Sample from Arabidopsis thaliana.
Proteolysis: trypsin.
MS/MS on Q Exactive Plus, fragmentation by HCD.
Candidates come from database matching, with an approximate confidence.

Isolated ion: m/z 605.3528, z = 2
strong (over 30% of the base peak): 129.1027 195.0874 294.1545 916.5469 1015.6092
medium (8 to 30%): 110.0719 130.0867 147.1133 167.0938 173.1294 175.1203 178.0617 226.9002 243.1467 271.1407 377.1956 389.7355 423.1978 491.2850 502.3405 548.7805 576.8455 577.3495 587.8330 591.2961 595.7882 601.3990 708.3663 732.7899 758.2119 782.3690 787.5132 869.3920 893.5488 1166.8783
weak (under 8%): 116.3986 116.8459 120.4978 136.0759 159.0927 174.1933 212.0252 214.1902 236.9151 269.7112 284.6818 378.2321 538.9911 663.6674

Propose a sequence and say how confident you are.
GHVESVVK[GG]LK
Estimated probability: 0.99
Alternatives: none

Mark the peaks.
imm(H) = 110.07; y1-H2O = 129.10; y1-NH3 = 130.09; y1 = 147.11; a2 = 167.09; b2 = 195.09; b3 = 294.15; b4 = 423.20; y3 = 502.34; y9^2 = 576.85; y9^2+i = 577.35; b6-H2O = 591.30; y4 = 601.40; b7 = 708.37; y6 = 787.51; y7 = 916.55; y8 = 1015.61